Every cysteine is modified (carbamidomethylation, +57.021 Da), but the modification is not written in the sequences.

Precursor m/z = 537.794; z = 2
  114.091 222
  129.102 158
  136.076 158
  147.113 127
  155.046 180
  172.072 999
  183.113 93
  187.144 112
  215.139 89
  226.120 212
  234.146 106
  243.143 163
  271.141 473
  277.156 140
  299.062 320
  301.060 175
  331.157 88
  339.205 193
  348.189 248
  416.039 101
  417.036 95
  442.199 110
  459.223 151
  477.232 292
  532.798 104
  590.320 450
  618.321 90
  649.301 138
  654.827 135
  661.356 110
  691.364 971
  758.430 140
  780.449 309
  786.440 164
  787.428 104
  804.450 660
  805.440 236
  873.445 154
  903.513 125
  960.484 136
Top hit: GNVITIENSK 99%
Modifications: none
Observed mass: 1073.573 Da
Peptide ends: one end was not made by the enzyme
Stretches of unproven order: G1-N2
Fragment annotation:
  114.091 222 "none"
  129.102 158 "y1-H2O"
  136.076 158 "none"
  147.113 127 "y1"
  155.046 180 "b2-NH3"
  172.072 999 "b2"
  183.113 93 "none"
  187.144 112 "internal IT-CO"
  215.139 89 "internal IT"
  226.120 212 "none"
  234.146 106 "y2"
  243.143 163 "a3"
  271.141 473 "b3"
  277.156 140 "none"
  299.062 320 "none"
  301.060 175 "none"
  331.157 88 "none"
  339.205 193 "none"
  348.189 248 "y3"
  416.039 101 "none"
  417.036 95 "none"
  442.199 110 "none"
  459.223 151 "y4-H2O"
  477.232 292 "y4"
  532.798 104 "none"
  590.320 450 "y5"
  618.321 90 "none"
  649.301 138 "none"
  654.827 135 "none"
  661.356 110 "none"
  691.364 971 "y6"
  758.430 140 "none"
  780.449 309 "none"
  786.440 164 "y7-H2O"
  787.428 104 "y7-NH3"
  804.450 660 "y7"
  805.440 236 "none"
  873.445 154 "none"
  903.513 125 "y8"
  960.484 136 "none"

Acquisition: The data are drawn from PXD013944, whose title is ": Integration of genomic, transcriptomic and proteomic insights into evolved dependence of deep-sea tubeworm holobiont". The proteins had been digested by trypsin. The experiment used LTQ Orbitrap as its mass spectrometer.